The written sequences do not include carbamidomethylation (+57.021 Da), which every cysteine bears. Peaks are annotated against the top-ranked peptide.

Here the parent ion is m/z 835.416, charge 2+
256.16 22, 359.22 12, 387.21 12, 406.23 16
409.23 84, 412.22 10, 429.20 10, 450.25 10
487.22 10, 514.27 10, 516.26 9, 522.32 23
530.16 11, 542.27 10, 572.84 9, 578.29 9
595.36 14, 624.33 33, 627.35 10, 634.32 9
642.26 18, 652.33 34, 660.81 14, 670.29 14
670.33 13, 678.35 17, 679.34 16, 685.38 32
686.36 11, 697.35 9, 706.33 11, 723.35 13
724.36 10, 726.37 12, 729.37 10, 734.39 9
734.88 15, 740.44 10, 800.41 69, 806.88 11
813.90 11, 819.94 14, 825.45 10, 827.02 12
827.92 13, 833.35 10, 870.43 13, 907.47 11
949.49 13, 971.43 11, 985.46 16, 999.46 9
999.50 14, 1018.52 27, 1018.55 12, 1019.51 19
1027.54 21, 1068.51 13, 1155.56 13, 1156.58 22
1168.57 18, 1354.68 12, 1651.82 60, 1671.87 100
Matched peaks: 409.23 = y3+ +PHR; 522.32 = y4+ +L; 685.38 = y5+ +Y; 800.41 = y6+ +D; 1018.52 = y8+ +AF; 1155.56 = y9+ +H; 578.29 = y9++; 1354.68 = y11+ +AQ; 734.39 = y12++ +L; 387.21 = b4+; 652.33 = b6+ +QH; 723.35 = b7+ +A; 870.43 = b8+ +F; 985.46 = b9+ +D; 634.32 = b6-H2O+; 706.33 = b7-NH3+; 624.33 = a6+; 256.16 = int. ALA; 450.25 = int. LAQH; 734.88 = y12++ iso1
Proposed peptide: MALAQHAFDYLPHR
Certainty: 99%
Next best: nothing close
Modifications: none; Backbone bonds with an ion: 10 of 13; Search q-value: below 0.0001; Source protein: Ribonuclease D (CCNA_03717, A0A0H3CFR3); Species: Caulobacter vibrioides

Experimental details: Source organism: Caulobacter vibrioides NA1000. Sample details: strain: NA1000; material: whole cells. Cleaved with trypsin. Spectra from timsTOF Pro.